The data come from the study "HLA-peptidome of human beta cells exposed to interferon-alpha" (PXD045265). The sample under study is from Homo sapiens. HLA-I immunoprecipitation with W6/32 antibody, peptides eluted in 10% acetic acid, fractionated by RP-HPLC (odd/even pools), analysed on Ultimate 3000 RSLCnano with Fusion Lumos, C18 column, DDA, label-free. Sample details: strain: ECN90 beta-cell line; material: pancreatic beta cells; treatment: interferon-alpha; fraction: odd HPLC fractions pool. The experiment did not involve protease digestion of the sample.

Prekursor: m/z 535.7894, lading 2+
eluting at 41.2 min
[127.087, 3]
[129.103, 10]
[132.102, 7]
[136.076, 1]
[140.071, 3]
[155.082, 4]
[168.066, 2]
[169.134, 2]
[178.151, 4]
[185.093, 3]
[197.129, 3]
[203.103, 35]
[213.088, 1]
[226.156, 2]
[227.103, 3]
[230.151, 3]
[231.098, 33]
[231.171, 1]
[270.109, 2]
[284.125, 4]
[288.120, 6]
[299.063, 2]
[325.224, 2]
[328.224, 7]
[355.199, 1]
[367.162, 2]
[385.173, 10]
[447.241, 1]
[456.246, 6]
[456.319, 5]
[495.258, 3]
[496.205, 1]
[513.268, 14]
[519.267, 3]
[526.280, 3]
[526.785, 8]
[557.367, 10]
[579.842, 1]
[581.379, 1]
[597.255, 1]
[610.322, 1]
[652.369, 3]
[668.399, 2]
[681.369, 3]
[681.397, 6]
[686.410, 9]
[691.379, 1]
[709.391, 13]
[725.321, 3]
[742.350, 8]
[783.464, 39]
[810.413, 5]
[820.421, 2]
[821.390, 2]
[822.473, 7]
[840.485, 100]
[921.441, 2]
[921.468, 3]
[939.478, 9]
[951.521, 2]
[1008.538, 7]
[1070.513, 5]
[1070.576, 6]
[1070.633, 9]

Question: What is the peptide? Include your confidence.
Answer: TEGPETKPVL
Reliability: confident

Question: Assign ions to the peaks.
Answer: y1+ (132.10) | y2+ (231.17) | y3+ (328.22) | y4+ (456.32) | y5+ (557.37) | y6+ (686.41) | y7+ (783.46) | y8+ (840.49) | b2+ (231.10) | b3+ (288.12) | b4+ (385.17) | b9+ (939.48) | y6-H2O+ (668.40) | y8-H2O+ (822.47) | y9-H2O+ (951.52) | b2-H2O+ (213.09) | b3-H2O+ (270.11) | b4-H2O+ (367.16) | b5-H2O+ (496.21) | b6-H2O+ (597.26) | b9-H2O+ (921.47) | a2+ (203.10) | parent-H2O++ (526.79) | parent+ (1070.58) | internal-GP-CO (127.09) | internal-GP (155.08) | internal-PV-CO (169.13) | internal-PV (197.13) | internal-KP (226.16) | internal-PE (227.10) | internal-TK (230.15) | internal-EGP (284.13) | internal-KPV (325.22) | internal-PETK (456.25) | internal-PETKPV (652.37)

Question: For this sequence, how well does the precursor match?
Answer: Theory gives m/z 535.7900; the error is then -1.2 ppm.